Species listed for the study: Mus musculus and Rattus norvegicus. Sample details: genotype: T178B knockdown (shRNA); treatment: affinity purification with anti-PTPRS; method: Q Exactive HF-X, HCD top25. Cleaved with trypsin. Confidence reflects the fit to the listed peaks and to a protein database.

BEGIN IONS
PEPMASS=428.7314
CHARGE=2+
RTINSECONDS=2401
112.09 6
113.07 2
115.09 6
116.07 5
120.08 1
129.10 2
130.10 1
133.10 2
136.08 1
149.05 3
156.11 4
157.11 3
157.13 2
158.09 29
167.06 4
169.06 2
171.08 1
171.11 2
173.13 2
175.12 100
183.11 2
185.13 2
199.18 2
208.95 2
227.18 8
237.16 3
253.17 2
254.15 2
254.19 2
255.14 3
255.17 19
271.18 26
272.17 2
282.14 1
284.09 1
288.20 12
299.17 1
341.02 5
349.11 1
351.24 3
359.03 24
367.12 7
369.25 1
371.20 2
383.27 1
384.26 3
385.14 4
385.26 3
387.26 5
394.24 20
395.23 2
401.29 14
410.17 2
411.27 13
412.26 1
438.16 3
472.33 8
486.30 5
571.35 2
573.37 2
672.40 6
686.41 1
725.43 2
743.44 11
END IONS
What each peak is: 175.12 -> y1 | 288.20 -> y2 | 401.29 -> y3 | 573.37 -> y5 | 169.06 -> b2 | 284.09 -> b3 | 385.14 -> b4 | 157.11 -> y1-H2O | 158.09 -> y1-NH3 | 271.18 -> y2-NH3 | 383.27 -> y3-H2O | 384.26 -> y3-NH3 | 367.12 -> b4-H2O | 438.16 -> b5-H2O | 157.13 -> int. AI-CO | 185.13 -> int. AI | 199.18 -> int. IL-CO | 227.18 -> int. IL | 112.09 -> imm(R-NH3)
Best hit: [Gln->pyro-Glu]-QGDTAILR - high
Theoretical neutral mass: 855.4450 Da | Intensity explained: 55% | Bond coverage: 6 of 7 | Measured neutral mass: 855.448 Da | Stretches of unproven order: Q1-G2